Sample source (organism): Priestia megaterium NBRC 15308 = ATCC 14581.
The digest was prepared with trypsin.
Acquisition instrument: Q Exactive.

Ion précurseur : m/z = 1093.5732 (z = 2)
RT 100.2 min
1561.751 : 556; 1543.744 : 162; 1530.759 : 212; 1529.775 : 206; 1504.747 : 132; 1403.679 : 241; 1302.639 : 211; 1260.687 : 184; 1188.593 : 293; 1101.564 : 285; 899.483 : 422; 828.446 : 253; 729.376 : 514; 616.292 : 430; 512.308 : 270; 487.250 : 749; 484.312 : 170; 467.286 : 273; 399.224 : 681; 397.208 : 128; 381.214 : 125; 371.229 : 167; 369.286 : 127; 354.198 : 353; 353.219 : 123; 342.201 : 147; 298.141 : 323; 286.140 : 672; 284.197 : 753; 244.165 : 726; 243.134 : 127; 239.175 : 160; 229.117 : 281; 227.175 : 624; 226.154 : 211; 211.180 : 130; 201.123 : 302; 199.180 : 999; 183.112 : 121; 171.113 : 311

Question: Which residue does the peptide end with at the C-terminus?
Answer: Lysine (K)

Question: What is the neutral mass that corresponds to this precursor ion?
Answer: Result 2185.132 Da; calc: (m/z − 1.00728) × 2.

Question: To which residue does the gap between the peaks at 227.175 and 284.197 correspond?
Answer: Taking the difference yields 57.022, in agreement with glycine (G), residue mass 57.021.

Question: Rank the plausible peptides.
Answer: IIGIDLGTTNSCVAVLEGGEPK - 98%

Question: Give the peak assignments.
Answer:
| m/z | ion |
|---|---|
| 171.11 | internal-IG |
| 199.18 | a2 |
| 201.12 | internal-ID-CO |
| 226.15 | y2-H2O |
| 227.18 | b2 |
| 229.12 | internal-ID |
| 243.13 | internal-LE |
| 244.17 | y2 |
| 284.20 | b3 |
| 286.14 | internal-GID |
| 342.20 | internal-IDL |
| 399.22 | internal-IGID |
| 484.31 | a5 |
| 487.25 | y5 |
| 512.31 | b5 |
| 616.29 | y6 |
| 729.38 | y7 |
| 828.45 | y8 |
| 899.48 | y9 |
| 1101.56 | y11 |
| 1188.59 | b12 |
| 1302.64 | y13 |
| 1403.68 | y14 |
| 1504.75 | y15 |
| 1543.74 | y16-H2O |
| 1561.75 | y16 |